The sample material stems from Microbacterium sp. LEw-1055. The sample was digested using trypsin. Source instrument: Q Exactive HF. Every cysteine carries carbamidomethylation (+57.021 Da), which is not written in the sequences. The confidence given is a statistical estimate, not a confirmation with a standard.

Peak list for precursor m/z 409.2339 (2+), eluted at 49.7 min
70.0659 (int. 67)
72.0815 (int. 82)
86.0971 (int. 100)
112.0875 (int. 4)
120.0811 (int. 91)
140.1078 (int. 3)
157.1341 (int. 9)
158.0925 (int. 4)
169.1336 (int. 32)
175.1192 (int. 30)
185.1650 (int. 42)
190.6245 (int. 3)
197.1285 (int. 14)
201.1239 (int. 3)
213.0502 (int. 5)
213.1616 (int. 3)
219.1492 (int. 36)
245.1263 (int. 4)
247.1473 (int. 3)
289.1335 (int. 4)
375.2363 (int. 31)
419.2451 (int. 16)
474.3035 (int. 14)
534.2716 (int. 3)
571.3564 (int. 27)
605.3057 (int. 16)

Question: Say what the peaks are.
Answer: 175.1192 (y1 +R), 419.2451 (y3 +LM), 534.2716 (y4 +D), 605.3057 (y5 +A), 213.1616 (b2 +LV), 158.0925 (y1-NH3), 289.1335 (y2-NH3), 185.1650 (a2), 72.0815 (imm(V)), 86.0971 (imm(L/I)), 112.0875 (imm(R-NH3))

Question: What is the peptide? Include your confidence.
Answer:
1. LVADLMR (fairly confident, 95%)

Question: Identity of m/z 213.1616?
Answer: The m/z 213.1616 peak is b2, meaning the first 2 residues (LV), charge 1+.

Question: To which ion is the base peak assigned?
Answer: The annotation at m/z 86.0971 is imm(L/I), which stands for the immonium ion of leucine or isoleucine.

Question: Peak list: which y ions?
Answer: y1, y3, y4 and y5.